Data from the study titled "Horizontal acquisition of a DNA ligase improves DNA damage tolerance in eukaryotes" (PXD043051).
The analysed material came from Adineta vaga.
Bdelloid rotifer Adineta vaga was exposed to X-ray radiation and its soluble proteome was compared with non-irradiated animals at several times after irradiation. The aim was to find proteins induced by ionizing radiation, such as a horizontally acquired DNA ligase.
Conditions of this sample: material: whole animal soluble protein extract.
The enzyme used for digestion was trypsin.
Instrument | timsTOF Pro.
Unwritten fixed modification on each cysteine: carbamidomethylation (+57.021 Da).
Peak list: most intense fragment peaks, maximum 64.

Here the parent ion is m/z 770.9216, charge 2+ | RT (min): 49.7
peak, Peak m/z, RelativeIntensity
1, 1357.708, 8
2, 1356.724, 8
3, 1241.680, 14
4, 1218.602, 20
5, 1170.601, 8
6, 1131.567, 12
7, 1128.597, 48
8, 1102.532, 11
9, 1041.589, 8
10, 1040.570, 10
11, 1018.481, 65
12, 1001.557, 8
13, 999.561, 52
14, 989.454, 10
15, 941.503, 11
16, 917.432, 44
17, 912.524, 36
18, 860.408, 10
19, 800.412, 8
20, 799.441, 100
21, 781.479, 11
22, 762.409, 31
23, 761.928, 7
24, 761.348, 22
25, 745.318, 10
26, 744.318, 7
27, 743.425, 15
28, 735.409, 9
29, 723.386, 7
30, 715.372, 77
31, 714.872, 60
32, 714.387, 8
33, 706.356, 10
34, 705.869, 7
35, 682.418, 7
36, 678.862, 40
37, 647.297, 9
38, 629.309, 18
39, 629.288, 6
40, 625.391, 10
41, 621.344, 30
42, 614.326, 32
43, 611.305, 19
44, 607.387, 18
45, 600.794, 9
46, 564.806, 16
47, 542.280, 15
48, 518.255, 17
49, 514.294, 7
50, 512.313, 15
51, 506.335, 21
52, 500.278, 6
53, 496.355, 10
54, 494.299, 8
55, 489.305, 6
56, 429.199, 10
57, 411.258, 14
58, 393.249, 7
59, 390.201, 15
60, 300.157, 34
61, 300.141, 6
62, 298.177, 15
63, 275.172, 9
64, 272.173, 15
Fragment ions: y2 +PR = 272.17, y4 +EV = 500.28, y5 +N = 614.33, y7 +GK = 799.44, y8 +L = 912.52, y9 +S = 999.56, y10 +E = 1128.60, y10++ = 564.81, y11 +L = 1241.68, y11++ = 621.34, y12 +D = 1356.72, y12++ = 678.86, y13++ +I = 735.41, b3 +AID = 300.16, b5 +LE = 542.28, b6 +S = 629.31, b11 = 1170.60, b6-H2O = 611.31, p-H2O++ = 761.93, p-NH3++ = 762.41
Match: AIDLESLGKNEVPR
Probability correct: 0.99
PTMs: none
Chemical formula: C66H113N19O23
Calculated mass: 1539.8257 Da
Precursor error: +1.9 ppm
Backbone bonds with an ion: 11 of 13
Residues the ladder does not order: G8-K9, P13-R14